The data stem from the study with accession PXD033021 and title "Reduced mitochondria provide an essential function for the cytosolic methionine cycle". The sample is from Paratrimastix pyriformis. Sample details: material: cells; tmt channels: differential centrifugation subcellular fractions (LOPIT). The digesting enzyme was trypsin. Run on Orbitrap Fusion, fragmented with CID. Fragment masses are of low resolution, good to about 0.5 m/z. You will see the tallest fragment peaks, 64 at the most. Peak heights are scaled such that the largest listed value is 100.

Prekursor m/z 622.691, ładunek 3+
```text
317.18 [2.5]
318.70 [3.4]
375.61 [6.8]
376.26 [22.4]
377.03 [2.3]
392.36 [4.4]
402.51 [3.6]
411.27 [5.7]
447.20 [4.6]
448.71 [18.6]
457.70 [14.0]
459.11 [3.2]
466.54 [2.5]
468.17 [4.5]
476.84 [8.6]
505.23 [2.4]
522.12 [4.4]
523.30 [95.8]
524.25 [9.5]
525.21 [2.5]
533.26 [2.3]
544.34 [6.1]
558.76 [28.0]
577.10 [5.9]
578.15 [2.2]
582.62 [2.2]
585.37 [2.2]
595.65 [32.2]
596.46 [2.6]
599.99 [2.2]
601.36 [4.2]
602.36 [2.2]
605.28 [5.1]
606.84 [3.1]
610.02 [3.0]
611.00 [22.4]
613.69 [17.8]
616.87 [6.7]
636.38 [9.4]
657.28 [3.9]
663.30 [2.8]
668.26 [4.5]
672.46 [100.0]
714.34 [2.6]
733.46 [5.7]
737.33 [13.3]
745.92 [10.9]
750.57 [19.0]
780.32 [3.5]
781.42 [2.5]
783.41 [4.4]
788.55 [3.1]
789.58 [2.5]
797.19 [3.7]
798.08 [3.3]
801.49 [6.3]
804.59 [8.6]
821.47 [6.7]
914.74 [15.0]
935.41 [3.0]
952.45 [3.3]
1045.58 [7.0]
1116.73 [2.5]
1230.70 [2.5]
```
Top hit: (tmt)-NSILGSIMANIM(ox)K(tmt)
How sure: 99%
Other contenders: -
PTMs: a TMT 6/10/11-plex tag on the N-terminus, oxidation on M12 and a TMT 6/10/11-plex tag on K13 | Formula: C75[13C]8H146N18[15N]2O23S2 | Calculated mass: 1865.0520 Da | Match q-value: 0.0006
Explained peaks: y(1) 376.26, y(2) 523.30, y(3) 636.38, y(3)++ 318.70, y(4) 750.57, y(5) 821.47, y(5)++ 411.27, y(6) 952.45, y(6)++ 476.84, y(7)++ 533.26, y(9)++ 605.28, b(3) 544.34, b(5) 714.34, b(6) 801.49, b(7) 914.74, b(7)++ 457.70, b(8) 1045.58, b(9) 1116.73, b(9)++ 558.76, b(10) 1230.70, b(11)++ 672.46, b(12)++ 745.92, y(4)-NH3 733.46, b(6)-H2O 783.41, b(7)-H2O++ 448.71, b(12)-H2O++ or b(12)-NH3++ 737.33, y(2) isotope 524.25